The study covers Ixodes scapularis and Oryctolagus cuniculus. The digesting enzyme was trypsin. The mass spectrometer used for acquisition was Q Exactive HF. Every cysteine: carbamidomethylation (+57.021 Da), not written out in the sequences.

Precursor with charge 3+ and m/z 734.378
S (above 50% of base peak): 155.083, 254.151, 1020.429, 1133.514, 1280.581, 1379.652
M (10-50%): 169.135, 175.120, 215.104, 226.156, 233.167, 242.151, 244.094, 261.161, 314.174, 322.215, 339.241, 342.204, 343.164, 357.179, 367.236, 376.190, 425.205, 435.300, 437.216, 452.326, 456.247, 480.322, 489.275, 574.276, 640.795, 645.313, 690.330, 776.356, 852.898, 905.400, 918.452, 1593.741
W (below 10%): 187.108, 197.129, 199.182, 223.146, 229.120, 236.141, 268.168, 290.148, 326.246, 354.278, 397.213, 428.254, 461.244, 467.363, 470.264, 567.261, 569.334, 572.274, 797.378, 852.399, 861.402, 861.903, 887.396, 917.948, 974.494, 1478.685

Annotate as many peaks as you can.
b2 155.083 | internal PV-CO 169.135 | y1 175.120 | internal DV-CO 187.108 | internal PV 197.129 | internal DV 215.104 | a3 226.156 | internal LD 229.120 | internal FL-CO 233.167 | b3-H2O 236.141 | internal IQ 242.151 | internal QD 244.094 | b3 254.151 | internal FL 261.161 | y2 290.148 | internal DVV 314.174 | internal VLI 326.246 | a4 339.241 | internal QDV 343.164 | internal IQD 357.179 | b4 367.236 | internal FLD 376.190 | y3 437.216 | a5 452.326 | internal IQDV 456.247 | internal DVVF 461.244 | internal LIQD 470.264 | b5 480.322 | y9++ 567.261 | y4 574.276 | y10++ 640.795 | y5 645.313 | y11++ 690.330 | y6 776.356 | y13++ 797.378 | y14-H2O++ 852.399 | y14-NH3++ 852.898 | y14++ 861.402 | y14++ M+1 861.903 | y7-H2O 887.396 | y7 905.400 | y15++ 917.948 | y15++ M+1 918.452 | y16++ 974.494 | y8 1020.429 | y9 1133.514 | y10 1280.581 | y11 1379.652 | y13 1593.741

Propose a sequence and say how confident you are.
GPVLIQDVVFLDEMAHFDR [99%]

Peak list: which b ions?
b2, b3, b4 and b5.